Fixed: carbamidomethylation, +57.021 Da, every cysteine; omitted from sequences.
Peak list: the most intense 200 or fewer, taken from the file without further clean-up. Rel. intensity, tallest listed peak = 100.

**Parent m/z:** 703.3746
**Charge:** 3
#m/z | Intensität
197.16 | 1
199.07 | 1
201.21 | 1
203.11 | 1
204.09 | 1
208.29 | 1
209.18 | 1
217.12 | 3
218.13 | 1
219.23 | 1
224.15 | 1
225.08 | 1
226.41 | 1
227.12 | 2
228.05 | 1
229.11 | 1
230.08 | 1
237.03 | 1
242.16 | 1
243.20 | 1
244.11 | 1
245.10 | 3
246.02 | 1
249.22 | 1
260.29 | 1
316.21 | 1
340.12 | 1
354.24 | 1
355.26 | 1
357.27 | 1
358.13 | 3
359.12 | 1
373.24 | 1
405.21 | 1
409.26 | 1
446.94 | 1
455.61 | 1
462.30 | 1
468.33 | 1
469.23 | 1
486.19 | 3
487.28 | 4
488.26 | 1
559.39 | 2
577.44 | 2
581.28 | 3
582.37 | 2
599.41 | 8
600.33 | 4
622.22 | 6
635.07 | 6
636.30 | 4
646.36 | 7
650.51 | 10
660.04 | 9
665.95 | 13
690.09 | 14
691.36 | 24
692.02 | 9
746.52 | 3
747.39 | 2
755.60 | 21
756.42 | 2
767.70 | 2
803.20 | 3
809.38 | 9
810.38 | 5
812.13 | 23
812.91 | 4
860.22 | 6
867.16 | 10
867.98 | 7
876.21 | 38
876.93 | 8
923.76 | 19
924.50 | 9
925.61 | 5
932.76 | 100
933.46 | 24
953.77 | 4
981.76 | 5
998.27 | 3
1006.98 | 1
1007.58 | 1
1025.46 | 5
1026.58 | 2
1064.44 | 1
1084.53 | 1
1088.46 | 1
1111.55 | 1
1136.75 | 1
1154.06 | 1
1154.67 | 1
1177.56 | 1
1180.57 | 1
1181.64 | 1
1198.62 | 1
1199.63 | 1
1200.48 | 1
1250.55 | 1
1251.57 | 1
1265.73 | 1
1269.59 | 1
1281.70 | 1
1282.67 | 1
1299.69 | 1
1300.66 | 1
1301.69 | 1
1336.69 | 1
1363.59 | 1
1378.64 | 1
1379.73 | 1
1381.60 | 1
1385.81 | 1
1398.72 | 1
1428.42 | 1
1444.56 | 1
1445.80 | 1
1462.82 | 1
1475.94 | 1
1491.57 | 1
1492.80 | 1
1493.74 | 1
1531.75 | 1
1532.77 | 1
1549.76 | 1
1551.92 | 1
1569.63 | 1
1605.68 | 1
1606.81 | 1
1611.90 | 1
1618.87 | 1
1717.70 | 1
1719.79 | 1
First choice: (+42.01)-AMLQLLQDKDTYSWLLK, probability 65%
Fragment annotation:
y5	646.36
y6	809.38
y8	1025.46
y9^2	577.44
y10^2	635.07
y12^2	755.60
y13^2	812.13
y14^2	876.21
y15^2	932.76
y15^3	622.22
y16^2	998.27
y16^3	665.95
b2	245.10
b3	358.13
b4	486.19
b5	599.41
b11^2	650.51
b16^2	981.76
y11-H2O^2	690.09
y12-H2O^2	746.52
y14-H2O^2	867.16
y15-H2O^2	923.76
b2-H2O	227.12
b5-H2O	581.28
a2	217.12
y16-H2O^3 or y16-NH3^3	660.04
y15-NH3^2 or b15^2	924.50
b3 13C	359.12
b5 13C	600.33
y6 13C	810.38
y8 13C	1026.58

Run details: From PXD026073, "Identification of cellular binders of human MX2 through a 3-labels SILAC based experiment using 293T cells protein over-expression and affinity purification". The analysed material came from Homo sapiens. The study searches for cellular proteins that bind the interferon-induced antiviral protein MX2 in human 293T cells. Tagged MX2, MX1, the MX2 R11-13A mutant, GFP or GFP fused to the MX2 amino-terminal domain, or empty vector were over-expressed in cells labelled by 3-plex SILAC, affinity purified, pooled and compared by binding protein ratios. Experimental condition: strain: 293T; material: cell lysate; extract: streptavidin affinity purification. Cleavage enzyme: trypsin. Which instrument? LTQ Orbitrap Velos. MS2 resolution: low (0.5 m/z tolerance).